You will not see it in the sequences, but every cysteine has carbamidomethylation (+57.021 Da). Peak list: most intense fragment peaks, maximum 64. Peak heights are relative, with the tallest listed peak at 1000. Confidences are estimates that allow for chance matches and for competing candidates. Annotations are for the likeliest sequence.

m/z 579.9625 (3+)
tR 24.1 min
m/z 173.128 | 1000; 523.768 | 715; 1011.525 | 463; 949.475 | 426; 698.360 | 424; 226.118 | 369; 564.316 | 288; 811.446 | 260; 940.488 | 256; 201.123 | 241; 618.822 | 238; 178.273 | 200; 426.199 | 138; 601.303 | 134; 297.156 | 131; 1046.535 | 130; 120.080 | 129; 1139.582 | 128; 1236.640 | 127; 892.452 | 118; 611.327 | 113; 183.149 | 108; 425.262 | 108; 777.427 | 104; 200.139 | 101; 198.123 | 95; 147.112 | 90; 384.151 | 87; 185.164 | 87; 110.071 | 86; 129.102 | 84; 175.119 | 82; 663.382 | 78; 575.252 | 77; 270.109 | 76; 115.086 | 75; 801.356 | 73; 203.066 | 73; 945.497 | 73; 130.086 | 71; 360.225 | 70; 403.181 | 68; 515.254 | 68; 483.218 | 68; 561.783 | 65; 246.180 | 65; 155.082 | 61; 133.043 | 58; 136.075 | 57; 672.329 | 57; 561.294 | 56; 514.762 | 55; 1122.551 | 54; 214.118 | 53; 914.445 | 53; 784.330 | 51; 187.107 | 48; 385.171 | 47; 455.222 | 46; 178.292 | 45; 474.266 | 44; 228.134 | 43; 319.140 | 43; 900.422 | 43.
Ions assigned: imm H 110.071; a2 173.128; y1 175.119; int. PQ-28 198.123; b2 201.123; int. SD 203.066; int. PQ 226.118; int. PQA 297.156; b4-18 385.171; b4 403.181; y3 425.262; int. PQAE 426.199; y10-18^2 561.294; y10-17^2 561.783; y5 611.327; y11^2 618.822; y6 698.360; y7 811.446; y8 940.488; y9 1011.525; y10-17 1122.551; y10 1139.582; y11 1236.640
Candidate sequences:
1. SLSDVPQAEISGEHLR [firm]
Elemental formula: C73H120N22O27
Calculated monoisotopic mass: 1736.8693 Da
Bonds covered: 11 of 15
From protein: Glypican-1 (GPC1, P35052)
Protein's organism: Homo sapiens
Specificity: one end was not made by the enzyme

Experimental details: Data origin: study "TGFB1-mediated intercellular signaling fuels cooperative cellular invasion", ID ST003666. Sampled organism(s): Homo sapiens. Sample details: material: conditioned medium; strain: leader subpopulation. enzyme=trypsin. Data were collected with HCD fragmentation on Thermo Orbitrap Fusion Lumos Tribrid.